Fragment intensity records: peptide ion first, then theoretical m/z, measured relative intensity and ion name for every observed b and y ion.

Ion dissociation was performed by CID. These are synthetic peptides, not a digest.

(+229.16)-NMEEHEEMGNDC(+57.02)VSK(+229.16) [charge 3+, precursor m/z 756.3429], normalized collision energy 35
344.213:1.0 [b1]
376.276:11.0 [y1]
435.702:24.0 [b5++]
463.308:61.0 [y2]
475.254:2.0 [b2]
500.224:36.0 [b6++]
562.376:25.0 [y3]
564.745:100.0 [b7++]
570.273:3.0 [y8++]
604.296:18.0 [b3]
630.265:40.0 [b8++]
658.776:31.0 [b9++]
699.316:2.0 [y10++]
715.798:39.0 [b10++]
722.407:38.0 [y4]
733.339:21.0 [b4]
767.845:2.0 [y11++]
773.311:45.0 [b11++]
832.366:6.0 [y12++]
837.434:22.0 [y5]
853.326:33.0 [b12++]
870.398:19.0 [b5]
902.861:27.0 [b13++]
946.377:7.0 [b14++]
951.477:13.0 [y6]
999.440:8.0 [b6]
1008.498:32.0 [y7]
1128.483:7.0 [b7]
1139.539:12.0 [y8]
1259.523:3.0 [b8]
1268.581:6.0 [y9]
1316.545:1.0 [b9]
1397.624:2.0 [y10]
1545.615:1.0 [b11]

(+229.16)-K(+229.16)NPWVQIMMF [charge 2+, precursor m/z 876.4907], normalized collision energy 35
542.339:15.0 [b5++]
587.428:4.0 [b1]
606.369:44.0 [b6++]
662.911:85.0 [b7++]
669.310:1.0 [y5]
701.471:7.0 [b2]
728.431:100.0 [b8++]
793.951:48.0 [b9++]
984.603:4.0 [b4]
1051.510:2.0 [y8]
1083.672:12.0 [b5]
1211.730:4.0 [b6]
1324.814:3.0 [b7]
1455.855:1.0 [b8]

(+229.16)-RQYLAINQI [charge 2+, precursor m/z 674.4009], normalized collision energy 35
260.160:1.0 [y2]
374.203:2.0 [y3]
386.271:2.0 [b1]
395.742:2.0 [b4++]
431.261:8.0 [b5++]
487.287:7.0 [y4]
514.330:2.0 [b2]
544.824:13.0 [b7++]
558.325:3.0 [y5]
608.854:100.0 [b8++]
790.477:7.0 [b4]
861.514:10.0 [b5]
974.598:15.0 [b6]
1088.641:9.0 [b7]

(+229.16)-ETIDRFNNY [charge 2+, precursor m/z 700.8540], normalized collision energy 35
296.124:4.0 [y2]
359.213:23.0 [b1]
422.740:22.0 [b5++]
460.260:14.0 [b2]
471.227:2.0 [y7++]
496.274:6.0 [b6++]
521.751:2.0 [y8++]
553.296:31.0 [b7++]
557.235:1.0 [y4]
573.345:21.0 [b3]
610.317:44.0 [b8++]
688.371:100.0 [b4]
713.337:87.0 [y5]
828.363:22.0 [y6]
844.473:6.0 [b5]
941.448:11.0 [y7]
991.541:4.0 [b6]
1042.495:39.0 [y8]
1105.584:4.0 [b7]
1219.627:1.0 [b8]

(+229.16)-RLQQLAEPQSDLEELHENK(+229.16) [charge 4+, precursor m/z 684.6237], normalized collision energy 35
314.211:1.0 [b3++]
376.276:13.0 [y1]
378.714:41.0 [y4++]
386.271:2.0 [b1]
435.256:21.0 [y5++]
470.301:11.0 [b6++]
481.582:1.0 [y10+++]
490.319:48.0 [y2]
499.355:8.0 [b2]
534.822:80.0 [b7++]
556.619:17.0 [y12+++]
564.298:2.0 [y7++]
583.348:6.0 [b8++]
599.634:3.0 [y13+++]
619.361:61.0 [y3]
620.840:38.0 [y8++]
623.313:5.0 [y14+++]
627.414:4.0 [b3]
647.377:19.0 [b9++]
678.354:7.0 [y9++]
690.893:5.0 [b10++]
706.378:11.0 [b16+++]
721.870:13.0 [y10++]
746.380:2.0 [y17+++]
748.407:84.0 [b11++]
749.392:58.0 [b17+++]
755.473:5.0 [b4]
756.420:37.0 [y4]
784.074:2.0 [y18+++]
785.899:2.0 [y11++]
787.406:11.0 [b18+++]
804.949:18.0 [b12++]
834.426:46.0 [y12++]
868.557:4.0 [b5]
869.504:41.0 [y5]
898.947:3.0 [y13++]
933.992:100.0 [b14++]
939.594:7.0 [b6]
990.534:54.0 [b15++]
998.547:4.0 [y6]
1059.063:1.0 [b16++]
1068.636:15.0 [b7]
1127.589:1.0 [y7]

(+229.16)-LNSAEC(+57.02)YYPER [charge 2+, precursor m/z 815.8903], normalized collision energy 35
343.254:25.0 [b1]
401.214:29.0 [y3]
457.297:24.0 [b2]
544.329:18.0 [b3]
564.278:18.0 [y4]
587.745:6.0 [y9++]
615.366:19.0 [b4]
644.767:2.0 [y10++]
727.341:15.0 [y5]
744.409:57.0 [b5]
887.372:70.0 [y6]
904.440:28.0 [b6]
1016.414:17.0 [y7]
1067.503:49.0 [b7]
1087.451:19.0 [y8]
1174.483:29.0 [y9]
1230.566:100.0 [b8]
1288.526:73.0 [y10]
1456.662:45.0 [b10]

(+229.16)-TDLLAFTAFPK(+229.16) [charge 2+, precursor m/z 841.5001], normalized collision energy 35
331.218:4.0 [b1]
376.276:17.0 [y1]
446.245:46.0 [b2]
473.328:100.0 [y2]
559.329:27.0 [b3]
562.339:2.0 [y8++]
618.881:10.0 [y9++]
620.397:29.0 [y3]
672.413:49.0 [b4]
676.395:6.0 [y10++]
691.434:23.0 [y4]
743.450:52.0 [b5]
792.482:39.0 [y5]
890.518:35.0 [b6]
939.550:36.0 [y6]
991.566:24.0 [b7]
1010.587:41.0 [y7]
1062.603:33.0 [b8]
1123.671:16.0 [y8]
1209.672:51.0 [b9]
1236.755:24.0 [y9]
1306.724:2.0 [b10]
1351.782:5.0 [y10]

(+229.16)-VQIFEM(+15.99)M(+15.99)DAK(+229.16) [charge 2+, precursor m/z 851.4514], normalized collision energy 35
329.239:17.0 [b1]
376.276:10.0 [y1]
447.313:100.0 [y2]
457.297:21.0 [b2]
562.340:5.0 [y3]
570.381:23.0 [b3]
687.336:2.0 [y9++]
709.375:4.0 [y4]
717.450:17.0 [b4]
846.492:1.0 [b5]
856.411:2.0 [y5]
985.453:7.0 [y6]
993.528:5.0 [b6]
1132.522:16.0 [y7]
1140.563:2.0 [b7]
1245.606:8.0 [y8]
1255.590:49.0 [b8]
1326.627:6.0 [b9]
1373.664:10.0 [y9]

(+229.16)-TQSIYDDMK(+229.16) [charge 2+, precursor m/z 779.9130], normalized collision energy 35
331.218:7.0 [b1]
376.276:8.0 [y1]
459.276:9.0 [b2]
507.262:2.0 [y6++]
507.316:100.0 [y2]
546.308:12.0 [b3]
622.343:57.0 [y3]
659.393:19.0 [b4]
737.370:10.0 [y4]
822.456:9.0 [b5]
900.433:24.0 [y5]
937.483:54.0 [b6]
1013.518:8.0 [y6]
1052.510:82.0 [b7]
1100.550:13.0 [y7]
1183.550:5.0 [b8]
1228.608:5.0 [y8]